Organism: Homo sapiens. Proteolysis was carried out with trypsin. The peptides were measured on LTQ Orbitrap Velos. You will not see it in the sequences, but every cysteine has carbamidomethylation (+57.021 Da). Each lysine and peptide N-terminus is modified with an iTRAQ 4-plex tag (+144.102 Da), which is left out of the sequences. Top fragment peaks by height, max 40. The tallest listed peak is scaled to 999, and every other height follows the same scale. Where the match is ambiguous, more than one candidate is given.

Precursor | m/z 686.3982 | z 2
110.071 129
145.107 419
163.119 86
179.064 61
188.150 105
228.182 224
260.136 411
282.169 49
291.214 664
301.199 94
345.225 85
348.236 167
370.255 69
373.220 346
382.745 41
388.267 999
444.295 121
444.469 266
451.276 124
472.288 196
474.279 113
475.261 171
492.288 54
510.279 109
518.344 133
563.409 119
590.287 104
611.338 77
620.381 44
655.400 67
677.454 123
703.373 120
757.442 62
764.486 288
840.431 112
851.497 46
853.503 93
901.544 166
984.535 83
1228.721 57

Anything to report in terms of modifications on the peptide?
None to report.

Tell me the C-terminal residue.
Lysine (K).

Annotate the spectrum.
* 291.214 = y1 +K
* 388.267 = y2 +P
* 282.169 = b1 +H
* 510.279 = b3 +LD
* 984.535 = b6 +KSD
* 370.255 = y2-H2O
* 851.497 = b5-H2O
* 475.261 = internal-DKS
* 590.287 = internal-DKSD
* 110.071 = H immonium
* 145.107 = cleaved tag

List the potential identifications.
- HLDKSDPK	98%

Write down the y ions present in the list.
y1 and y2.

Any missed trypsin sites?
1 left uncut: after K4.

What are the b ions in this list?
b1, b3 and b6.

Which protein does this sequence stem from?
Stalled ribosome sensor GCN1 (GCN1, Q92616), residues 1329 to 1336.